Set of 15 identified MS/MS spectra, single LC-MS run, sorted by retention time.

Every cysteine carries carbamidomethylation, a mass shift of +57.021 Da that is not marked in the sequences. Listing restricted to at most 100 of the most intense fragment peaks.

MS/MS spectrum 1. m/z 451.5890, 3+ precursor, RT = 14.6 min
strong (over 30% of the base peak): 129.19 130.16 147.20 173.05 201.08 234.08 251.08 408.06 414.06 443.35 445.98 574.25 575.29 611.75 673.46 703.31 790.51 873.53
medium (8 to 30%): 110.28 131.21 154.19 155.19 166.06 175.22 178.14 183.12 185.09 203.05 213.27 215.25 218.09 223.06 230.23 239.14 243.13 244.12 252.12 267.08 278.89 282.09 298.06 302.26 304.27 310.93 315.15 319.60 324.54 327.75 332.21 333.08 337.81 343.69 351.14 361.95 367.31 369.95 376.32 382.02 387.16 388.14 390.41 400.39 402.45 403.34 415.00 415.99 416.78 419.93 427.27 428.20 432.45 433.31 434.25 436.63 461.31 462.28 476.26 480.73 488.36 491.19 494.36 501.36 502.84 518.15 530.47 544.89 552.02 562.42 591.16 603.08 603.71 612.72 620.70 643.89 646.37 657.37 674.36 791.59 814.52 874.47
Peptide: LHTKAEVLENAK (confidence 0.99)
Precursor error: -0.6 ppm
Assigned peaks: 147.20 (y1), 332.21 (y3), 461.31 (y4), 574.25 (y5), 673.46 (y6), 873.53 (y8), 501.36 (y9++), 552.02 (y10++), 414.06 (y11+++), 251.08 (b2), 390.41 (b7++), 129.19 (y1-H2O), 445.98 (p-H2O+++), 674.36 (y6 13C)

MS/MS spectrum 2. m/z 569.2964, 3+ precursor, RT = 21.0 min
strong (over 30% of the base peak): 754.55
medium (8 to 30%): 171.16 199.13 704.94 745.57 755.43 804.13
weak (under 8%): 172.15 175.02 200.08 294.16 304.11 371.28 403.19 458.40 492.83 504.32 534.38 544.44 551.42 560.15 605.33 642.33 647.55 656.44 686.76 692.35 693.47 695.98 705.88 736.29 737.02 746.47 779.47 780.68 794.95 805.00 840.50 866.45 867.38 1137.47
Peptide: VVVDRSPSSSSTTVER (confidence 0.99)
Precursor error: +1.8 ppm
Assigned peaks: 175.02 (y1), 504.32 (y4), 605.33 (y5), 692.35 (y6), 779.47 (y7), 866.45 (y8), 647.55 (y12++), 704.94 (y13++), 754.55 (y14++), 804.13 (y15++), 199.13 (b2), 840.50 (b8), 745.57 (y14-H2O++), 736.29 (b7-NH3), 171.16 (a2), 693.47 (y6 13C)

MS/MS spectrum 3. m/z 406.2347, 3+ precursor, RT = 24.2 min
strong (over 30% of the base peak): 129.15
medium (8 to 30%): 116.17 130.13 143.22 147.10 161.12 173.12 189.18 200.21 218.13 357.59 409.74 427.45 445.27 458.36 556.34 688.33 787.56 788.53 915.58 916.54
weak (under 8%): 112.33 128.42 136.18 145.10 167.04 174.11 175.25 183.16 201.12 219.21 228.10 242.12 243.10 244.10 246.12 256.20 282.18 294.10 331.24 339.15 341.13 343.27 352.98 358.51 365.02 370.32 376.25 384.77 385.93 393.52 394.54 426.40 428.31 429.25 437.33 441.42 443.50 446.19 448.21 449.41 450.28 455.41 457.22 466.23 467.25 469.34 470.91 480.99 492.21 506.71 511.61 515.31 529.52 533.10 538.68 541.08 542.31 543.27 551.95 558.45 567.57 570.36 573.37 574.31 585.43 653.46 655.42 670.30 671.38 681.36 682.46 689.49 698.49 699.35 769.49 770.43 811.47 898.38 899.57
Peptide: TSIKVDQNIAK (confidence 0.99)
Precursor error: -0.0 ppm
Assigned peaks: 147.10 (y1), 218.13 (y2), 331.24 (y3), 445.27 (y4), 573.37 (y5), 688.33 (y6), 787.56 (y7), 915.58 (y8), 458.36 (y8++), 189.18 (b2), 129.15 (y1-H2O), 200.21 (y2-H2O), 556.34 (y5-NH3), 161.12 (a2), 446.19 (y4 13C), 689.49 (y6 13C), 788.53 (y7 13C)

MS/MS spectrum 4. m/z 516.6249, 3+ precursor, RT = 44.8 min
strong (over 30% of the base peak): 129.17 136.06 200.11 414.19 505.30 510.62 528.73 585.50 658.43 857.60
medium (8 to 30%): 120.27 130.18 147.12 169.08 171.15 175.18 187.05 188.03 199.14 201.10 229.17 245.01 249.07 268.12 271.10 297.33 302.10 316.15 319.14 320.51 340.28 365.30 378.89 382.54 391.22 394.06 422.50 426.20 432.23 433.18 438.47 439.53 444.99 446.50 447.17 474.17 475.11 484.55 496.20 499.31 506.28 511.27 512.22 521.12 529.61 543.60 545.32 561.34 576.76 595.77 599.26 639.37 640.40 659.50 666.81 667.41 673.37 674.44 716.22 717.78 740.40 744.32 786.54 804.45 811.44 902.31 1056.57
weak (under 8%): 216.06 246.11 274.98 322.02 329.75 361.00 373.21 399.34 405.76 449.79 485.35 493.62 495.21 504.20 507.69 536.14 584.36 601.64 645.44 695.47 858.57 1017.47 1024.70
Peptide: QSYLAQAKPFPAVK (confidence 0.99)
Precursor error: +1.4 ppm
Assigned peaks: 147.12 (y1), 414.19 (y4), 561.34 (y5), 658.43 (y6), 329.75 (y6++), 786.54 (y7), 857.60 (y8), 1056.57 (y10), 528.73 (y10++), 585.50 (y11++), 666.81 (y12++), 216.06 (b2), 129.17 (y1-H2O), 229.17 (y2-NH3), 640.40 (y6-H2O), 545.32 (b5-H2O), 673.37 (b6-H2O), 510.62 (p-H2O+++), 136.06 (imm(Y)), 659.50 (y6 13C), 674.44 (b6-H2O 13C), 858.57 (y8 13C)

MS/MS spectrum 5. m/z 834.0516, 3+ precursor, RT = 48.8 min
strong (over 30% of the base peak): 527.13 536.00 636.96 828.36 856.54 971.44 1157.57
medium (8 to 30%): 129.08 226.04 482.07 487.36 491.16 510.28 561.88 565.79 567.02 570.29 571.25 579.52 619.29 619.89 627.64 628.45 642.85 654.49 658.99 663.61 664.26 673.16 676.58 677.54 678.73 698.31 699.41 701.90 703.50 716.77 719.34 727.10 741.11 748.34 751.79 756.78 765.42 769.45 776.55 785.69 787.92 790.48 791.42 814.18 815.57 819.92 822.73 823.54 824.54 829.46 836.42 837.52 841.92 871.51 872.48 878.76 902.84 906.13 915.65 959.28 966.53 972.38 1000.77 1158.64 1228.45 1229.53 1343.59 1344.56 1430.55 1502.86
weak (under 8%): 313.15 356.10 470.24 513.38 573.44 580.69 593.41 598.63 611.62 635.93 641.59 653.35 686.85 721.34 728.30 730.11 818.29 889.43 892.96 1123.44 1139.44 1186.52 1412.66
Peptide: QALRDATDKASDAWDSASEYGSR (confidence 0.99)
Precursor error: +2.7 ppm
Assigned peaks: 482.07 (y4), 698.31 (y6), 769.45 (y7), 856.54 (y8), 971.44 (y9), 1157.57 (y10), 1228.45 (y11), 1430.55 (y13), 751.79 (y14++), 815.57 (y15++), 959.28 (y18++), 730.11 (y20+++), 1186.52 (y22++), 313.15 (b3), 871.51 (b8), 536.00 (b10++), 636.96 (b12++), 765.42 (b14++), 593.41 (y5-H2O), 1412.66 (y13-H2O), 892.96 (b17-H2O++), 579.52 (b11++ or y10++), 1343.59 (y12 or b13), 828.36 (p-H2O+++), 872.48 (b8 13C), 972.38 (y9 13C), 1158.64 (y10 13C), 1229.53 (y11 13C)

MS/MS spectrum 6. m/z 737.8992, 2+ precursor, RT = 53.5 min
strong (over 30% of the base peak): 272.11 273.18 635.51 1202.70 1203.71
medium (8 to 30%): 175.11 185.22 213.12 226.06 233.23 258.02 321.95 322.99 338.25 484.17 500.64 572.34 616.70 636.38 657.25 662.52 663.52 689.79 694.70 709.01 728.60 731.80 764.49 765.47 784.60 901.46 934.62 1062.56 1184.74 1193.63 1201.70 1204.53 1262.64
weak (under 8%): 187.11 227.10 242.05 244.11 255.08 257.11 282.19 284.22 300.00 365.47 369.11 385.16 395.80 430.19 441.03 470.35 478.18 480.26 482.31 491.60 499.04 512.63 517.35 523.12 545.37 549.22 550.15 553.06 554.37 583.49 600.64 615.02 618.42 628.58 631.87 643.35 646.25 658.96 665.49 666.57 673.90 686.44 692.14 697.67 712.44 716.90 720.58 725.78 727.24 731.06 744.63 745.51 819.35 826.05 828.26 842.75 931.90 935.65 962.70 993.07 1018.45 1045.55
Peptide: VLAEQGLEPTVYR (confidence 0.99)
Precursor error: +0.7 ppm
Assigned peaks: 175.11 (y1), 338.25 (y2), 635.51 (y5), 764.49 (y6), 934.62 (y8), 1062.56 (y9), 1262.64 (y11), 213.12 (b2), 284.22 (b3), 618.42 (y5-NH3), 1045.55 (y9-NH3), 185.22 (a2), 636.38 (y5 13C), 765.47 (y6 13C), 935.65 (y8 13C)

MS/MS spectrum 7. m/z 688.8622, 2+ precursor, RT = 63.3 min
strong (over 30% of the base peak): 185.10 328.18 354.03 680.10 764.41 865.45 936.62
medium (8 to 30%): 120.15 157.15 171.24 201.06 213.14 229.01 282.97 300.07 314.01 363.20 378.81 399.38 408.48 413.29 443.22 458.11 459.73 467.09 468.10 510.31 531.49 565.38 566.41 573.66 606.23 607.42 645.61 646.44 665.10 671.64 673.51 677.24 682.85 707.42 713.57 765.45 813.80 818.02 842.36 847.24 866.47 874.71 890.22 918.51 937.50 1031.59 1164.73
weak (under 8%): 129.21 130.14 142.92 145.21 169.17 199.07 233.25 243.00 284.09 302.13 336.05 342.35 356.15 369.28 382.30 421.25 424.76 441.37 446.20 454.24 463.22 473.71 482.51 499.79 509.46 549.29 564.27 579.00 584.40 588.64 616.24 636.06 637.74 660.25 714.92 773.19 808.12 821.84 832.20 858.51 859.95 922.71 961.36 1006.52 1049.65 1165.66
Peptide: VLDLATGTGWTSR (confidence 0.99)
Precursor error: +0.2 ppm
Assigned peaks: 363.20 (y3), 549.29 (y4), 606.23 (y5), 707.42 (y6), 354.03 (y6++), 764.41 (y7), 865.45 (y8), 936.62 (y9), 1049.65 (y10), 1164.73 (y11), 213.14 (b2), 328.18 (b3), 441.37 (b4), 157.15 (y1-H2O), 918.51 (y9-H2O), 1031.59 (y10-H2O), 185.10 (a2), 300.07 (a3), 413.29 (a4), 680.10 (p-H2O++), 765.45 (y7 13C), 866.47 (y8 13C), 937.50 (y9 13C), 1165.66 (y11 13C)

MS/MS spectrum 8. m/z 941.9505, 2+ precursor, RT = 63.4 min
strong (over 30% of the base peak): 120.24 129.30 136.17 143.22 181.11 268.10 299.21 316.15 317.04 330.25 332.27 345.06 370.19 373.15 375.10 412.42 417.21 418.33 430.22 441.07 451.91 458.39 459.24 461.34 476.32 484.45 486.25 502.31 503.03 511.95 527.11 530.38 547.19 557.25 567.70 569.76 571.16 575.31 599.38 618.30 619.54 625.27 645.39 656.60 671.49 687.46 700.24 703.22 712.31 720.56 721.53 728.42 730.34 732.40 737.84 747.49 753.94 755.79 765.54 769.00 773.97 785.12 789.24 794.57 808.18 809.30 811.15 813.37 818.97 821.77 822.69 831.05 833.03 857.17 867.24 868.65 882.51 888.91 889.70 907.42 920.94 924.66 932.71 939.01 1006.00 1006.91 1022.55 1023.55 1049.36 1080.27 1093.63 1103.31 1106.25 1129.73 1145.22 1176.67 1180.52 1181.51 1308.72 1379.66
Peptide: EFGGLAQSAFQQSAENAK (confidence 0.99)
Precursor error: +0.4 ppm
Assigned peaks: 332.27 (y3), 461.34 (y4), 619.54 (y6), 747.49 (y7), 1022.55 (y9), 511.95 (y9++), 1093.63 (y10), 1180.52 (y11), 1308.72 (y12), 1379.66 (y13), 575.31 (b6), 120.24 (imm(F)), 1181.51 (y11 13C)

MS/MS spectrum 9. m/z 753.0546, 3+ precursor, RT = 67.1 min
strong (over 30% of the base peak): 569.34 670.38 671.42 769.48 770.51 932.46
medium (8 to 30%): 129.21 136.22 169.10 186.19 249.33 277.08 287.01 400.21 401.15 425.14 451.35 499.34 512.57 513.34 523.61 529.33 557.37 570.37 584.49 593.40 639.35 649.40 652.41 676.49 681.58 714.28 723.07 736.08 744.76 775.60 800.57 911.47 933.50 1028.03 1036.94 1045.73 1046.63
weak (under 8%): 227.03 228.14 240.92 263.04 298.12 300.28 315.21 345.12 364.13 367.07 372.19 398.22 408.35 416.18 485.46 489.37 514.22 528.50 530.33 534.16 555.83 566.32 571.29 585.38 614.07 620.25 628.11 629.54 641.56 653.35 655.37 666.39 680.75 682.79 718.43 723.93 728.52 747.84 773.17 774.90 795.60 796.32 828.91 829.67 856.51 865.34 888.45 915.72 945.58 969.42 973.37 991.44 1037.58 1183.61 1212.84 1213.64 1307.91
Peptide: GQESQALVKDGVLYVTGSYSR (confidence 0.99)
Precursor error: +1.5 ppm
Assigned peaks: 425.14 (y3), 569.34 (y5), 670.38 (y6), 769.48 (y7), 932.46 (y8), 1045.73 (y9), 523.61 (y9++), 723.07 (y13++), 1036.94 (y19++), 186.19 (b2), 315.21 (b3), 557.37 (b11++), 744.76 (b14++), 652.41 (y6-H2O), 169.10 (b2-NH3), 298.12 (b3-NH3), 513.34 (b5-NH3), 736.08 (b14-H2O++), 136.22 (imm(Y)), 514.22 (b5-NH3 13C), 570.37 (y5 13C), 671.42 (y6 13C), 933.50 (y8 13C), 1046.63 (y9 13C)

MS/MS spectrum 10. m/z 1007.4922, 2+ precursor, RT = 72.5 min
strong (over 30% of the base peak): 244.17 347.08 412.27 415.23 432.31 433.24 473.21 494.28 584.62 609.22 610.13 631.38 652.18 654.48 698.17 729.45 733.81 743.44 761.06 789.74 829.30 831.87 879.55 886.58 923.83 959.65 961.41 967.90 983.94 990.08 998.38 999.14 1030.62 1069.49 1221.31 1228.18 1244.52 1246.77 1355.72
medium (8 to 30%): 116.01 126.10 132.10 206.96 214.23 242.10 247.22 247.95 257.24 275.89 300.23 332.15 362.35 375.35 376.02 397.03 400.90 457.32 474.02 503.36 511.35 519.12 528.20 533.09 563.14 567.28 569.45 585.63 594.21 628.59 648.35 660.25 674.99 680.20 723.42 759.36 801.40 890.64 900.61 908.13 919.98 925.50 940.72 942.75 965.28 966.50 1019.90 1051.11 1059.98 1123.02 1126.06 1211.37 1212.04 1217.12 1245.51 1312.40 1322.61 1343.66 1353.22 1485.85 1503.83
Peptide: QIWTYYEAMVPEKMPK (confidence 0.99)
Precursor error: -2.1 ppm
Assigned peaks: 244.17 (y2), 375.35 (y3), 503.36 (y4), 729.45 (y6), 959.65 (y8), 1030.62 (y9), 1322.61 (y11), 1485.85 (y12), 743.44 (y12++), 242.10 (b2), 511.35 (b4-H2O), 966.50 (b7-H2O), 214.23 (a2), 998.38 (p-H2O++)

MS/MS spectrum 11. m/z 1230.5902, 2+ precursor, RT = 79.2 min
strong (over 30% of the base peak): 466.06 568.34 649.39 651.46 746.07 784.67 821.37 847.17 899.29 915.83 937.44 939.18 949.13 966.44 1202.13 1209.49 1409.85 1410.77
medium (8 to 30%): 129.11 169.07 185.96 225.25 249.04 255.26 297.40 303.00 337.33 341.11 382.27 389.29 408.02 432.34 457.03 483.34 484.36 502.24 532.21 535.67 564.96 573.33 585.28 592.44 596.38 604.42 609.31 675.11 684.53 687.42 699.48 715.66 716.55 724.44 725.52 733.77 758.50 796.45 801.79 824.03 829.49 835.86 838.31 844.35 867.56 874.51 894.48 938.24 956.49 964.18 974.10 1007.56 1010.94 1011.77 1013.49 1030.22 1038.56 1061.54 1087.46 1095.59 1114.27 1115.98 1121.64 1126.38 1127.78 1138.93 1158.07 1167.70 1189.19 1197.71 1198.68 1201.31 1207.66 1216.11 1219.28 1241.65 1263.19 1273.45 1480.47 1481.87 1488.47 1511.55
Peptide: SLSPVYGYIAPDAPAEAYYEQR (confidence 0.99)
Precursor error: +0.5 ppm
Assigned peaks: 303.00 (y2), 432.34 (y3), 758.50 (y5), 829.49 (y6), 1126.38 (y9), 1197.71 (y10), 1409.85 (y12), 1038.56 (y18++), 867.56 (b8), 1198.68 (y10 13C), 1410.77 (y12 13C)

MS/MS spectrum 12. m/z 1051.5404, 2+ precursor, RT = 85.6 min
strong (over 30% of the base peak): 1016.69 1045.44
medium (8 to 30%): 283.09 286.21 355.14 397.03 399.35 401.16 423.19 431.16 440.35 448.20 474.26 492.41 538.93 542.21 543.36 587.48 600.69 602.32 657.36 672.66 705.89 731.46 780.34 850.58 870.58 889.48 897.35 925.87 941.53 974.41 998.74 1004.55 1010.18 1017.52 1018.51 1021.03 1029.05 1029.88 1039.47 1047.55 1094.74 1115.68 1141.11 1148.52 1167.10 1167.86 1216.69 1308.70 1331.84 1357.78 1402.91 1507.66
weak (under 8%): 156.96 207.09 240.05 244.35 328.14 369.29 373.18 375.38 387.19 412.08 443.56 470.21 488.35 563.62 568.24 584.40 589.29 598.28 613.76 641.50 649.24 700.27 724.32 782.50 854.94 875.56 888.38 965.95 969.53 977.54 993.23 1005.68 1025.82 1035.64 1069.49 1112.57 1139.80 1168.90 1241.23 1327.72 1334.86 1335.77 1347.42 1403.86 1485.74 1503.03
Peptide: IDVSADVADTVPVFAQAANAK (confidence 0.90)
Precursor error: -1.4 ppm
Assigned peaks: 474.26 (y5), 602.32 (y6), 1016.69 (y10), 1115.68 (y11), 1216.69 (y12), 1331.84 (y13), 1402.91 (y14), 328.14 (b3), 700.27 (b7), 969.53 (b10-H2O), 1017.52 (y10 13C), 1403.86 (y14 13C)

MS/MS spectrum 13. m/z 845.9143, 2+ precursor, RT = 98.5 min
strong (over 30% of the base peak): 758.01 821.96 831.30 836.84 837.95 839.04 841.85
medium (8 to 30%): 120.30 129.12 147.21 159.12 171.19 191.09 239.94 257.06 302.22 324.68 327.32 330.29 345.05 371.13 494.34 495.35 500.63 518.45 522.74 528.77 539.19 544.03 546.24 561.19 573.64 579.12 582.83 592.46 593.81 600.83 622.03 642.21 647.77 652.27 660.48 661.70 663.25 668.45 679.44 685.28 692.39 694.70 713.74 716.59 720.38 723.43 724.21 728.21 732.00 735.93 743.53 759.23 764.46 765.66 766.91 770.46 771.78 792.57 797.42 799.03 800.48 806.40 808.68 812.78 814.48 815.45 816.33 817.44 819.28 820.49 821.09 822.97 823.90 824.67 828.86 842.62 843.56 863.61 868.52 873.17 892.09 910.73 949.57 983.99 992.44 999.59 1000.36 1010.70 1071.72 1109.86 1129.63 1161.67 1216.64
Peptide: GLMSSSEMNFLSFIK (confidence 0.90)
Precursor error: +2.0 ppm
Assigned peaks: 147.21 (y1), 494.34 (y4), 868.52 (y7), 999.59 (y8), 171.19 (b2), 302.22 (b3), 692.39 (b7), 129.12 (y1-H2O), 371.13 (b4-H2O), 836.84 (p-H2O++)

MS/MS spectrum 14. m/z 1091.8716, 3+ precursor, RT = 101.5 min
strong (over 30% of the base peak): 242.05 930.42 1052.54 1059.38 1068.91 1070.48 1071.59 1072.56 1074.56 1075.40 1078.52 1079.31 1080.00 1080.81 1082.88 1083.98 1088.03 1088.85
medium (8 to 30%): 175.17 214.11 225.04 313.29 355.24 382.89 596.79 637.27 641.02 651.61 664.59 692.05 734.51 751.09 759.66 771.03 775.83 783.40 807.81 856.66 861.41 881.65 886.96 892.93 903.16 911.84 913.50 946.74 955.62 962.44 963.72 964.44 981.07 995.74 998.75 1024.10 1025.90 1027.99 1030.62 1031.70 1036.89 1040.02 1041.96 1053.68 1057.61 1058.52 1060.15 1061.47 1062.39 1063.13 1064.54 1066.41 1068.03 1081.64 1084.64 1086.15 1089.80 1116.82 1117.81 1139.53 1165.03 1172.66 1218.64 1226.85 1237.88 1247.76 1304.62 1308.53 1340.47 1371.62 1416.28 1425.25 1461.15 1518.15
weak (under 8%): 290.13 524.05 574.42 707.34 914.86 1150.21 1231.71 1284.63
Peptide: IQIAGNADFLDGAEPEDAALALDGLDRFEAR (confidence 0.90)
Precursor error: -0.6 ppm
Assigned peaks: 175.17 (y1), 1078.52 (y9), 759.66 (y14++), 881.65 (y16++), 1172.66 (y22++), 242.05 (b2), 355.24 (b3), 783.40 (b8), 914.86 (b18++), 1041.96 (b21++), 1061.47 (y9-NH3), 225.04 (b2-NH3), 913.50 (b9-NH3), 214.11 (a2), 930.42 (b9 or y17++), 1086.15 (p-H2O+++), 1062.39 (y9-NH3 13C)

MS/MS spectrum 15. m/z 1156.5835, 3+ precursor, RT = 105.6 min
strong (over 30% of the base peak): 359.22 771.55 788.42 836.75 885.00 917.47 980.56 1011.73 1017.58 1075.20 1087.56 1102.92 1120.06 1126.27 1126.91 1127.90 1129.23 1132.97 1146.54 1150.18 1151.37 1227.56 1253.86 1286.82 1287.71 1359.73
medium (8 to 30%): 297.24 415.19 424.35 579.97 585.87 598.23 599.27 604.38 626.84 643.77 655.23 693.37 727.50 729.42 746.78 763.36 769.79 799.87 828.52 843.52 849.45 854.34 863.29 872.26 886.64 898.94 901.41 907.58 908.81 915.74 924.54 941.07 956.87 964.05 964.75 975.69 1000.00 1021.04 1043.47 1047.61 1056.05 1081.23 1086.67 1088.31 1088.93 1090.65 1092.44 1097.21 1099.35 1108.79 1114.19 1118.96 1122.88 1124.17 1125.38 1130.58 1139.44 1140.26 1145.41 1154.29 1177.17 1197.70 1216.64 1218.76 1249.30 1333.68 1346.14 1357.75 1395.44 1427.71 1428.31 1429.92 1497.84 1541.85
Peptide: EANETAGEVADKEVLDAALLAAAQAVEHYEIAR (confidence 0.90)
Precursor error: +2.0 ppm
Assigned peaks: 359.22 (y3), 788.42 (y6), 917.47 (y7), 1286.82 (y11), 1357.75 (y12), 1541.85 (y14), 771.55 (y14++), 956.87 (y18++), 1333.68 (y25++), 901.41 (b9), 836.75 (b16++), 872.26 (b17++), 907.58 (b18++), 964.05 (b19++), 1056.05 (b21++), 1075.20 (b31+++), 598.23 (b6-H2O), 655.23 (b7-H2O), 1011.73 (b20-H2O++), 1087.56 (y9 or b11), 1126.91 (b23++ or y21++), 1287.71 (y11 13C)

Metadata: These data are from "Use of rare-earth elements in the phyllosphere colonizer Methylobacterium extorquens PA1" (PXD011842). Organism of origin: Methylorubrum extorquens PA1. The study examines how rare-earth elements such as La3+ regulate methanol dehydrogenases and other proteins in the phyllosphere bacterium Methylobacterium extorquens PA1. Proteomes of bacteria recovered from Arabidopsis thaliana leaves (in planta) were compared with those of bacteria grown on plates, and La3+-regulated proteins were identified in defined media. The sample: strain: PA1; material: bacterial cells; setting: in planta (Arabidopsis thaliana phyllosphere). For digestion, trypsin was used. Fragmentation by HCD; spectra measured on Orbitrap Fusion. Expect fragment mass errors of up to 0.5 m/z.